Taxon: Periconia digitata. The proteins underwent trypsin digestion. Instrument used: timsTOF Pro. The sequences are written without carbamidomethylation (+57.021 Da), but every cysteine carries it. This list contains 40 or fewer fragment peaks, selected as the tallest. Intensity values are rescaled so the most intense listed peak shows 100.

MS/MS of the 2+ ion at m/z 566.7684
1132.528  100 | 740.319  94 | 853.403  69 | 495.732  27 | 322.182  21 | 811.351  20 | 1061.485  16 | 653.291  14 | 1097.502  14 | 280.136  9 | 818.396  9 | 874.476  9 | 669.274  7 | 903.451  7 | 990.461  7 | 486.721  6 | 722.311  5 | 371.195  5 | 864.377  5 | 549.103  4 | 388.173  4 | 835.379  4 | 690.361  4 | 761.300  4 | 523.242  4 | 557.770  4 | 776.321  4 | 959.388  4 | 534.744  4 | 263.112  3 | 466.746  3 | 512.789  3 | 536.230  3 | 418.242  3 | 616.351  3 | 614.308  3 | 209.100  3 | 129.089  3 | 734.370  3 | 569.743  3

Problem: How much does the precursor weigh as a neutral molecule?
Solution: It is 1131.522 Da, since (m/z − 1.00728) × 2 gives that value.

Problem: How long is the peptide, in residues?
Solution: 10 residues in total.

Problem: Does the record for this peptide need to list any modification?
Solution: No, none to report.

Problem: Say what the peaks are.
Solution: {"209.100": "internal AH", "280.136": "b3", "322.182": "y2", "486.721": "y8-H2O^2", "495.732": "y8^2", "557.770": "prec-H2O^2", "653.291": "y5", "722.311": "y6-H2O", "740.319": "y6", "811.351": "b8", "835.379": "y7-H2O", "853.403": "y7", "990.461": "y8", "1061.485": "y9", "1132.528": "prec"}

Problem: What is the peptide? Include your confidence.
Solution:
#1 AAHLSSEDFR | 99%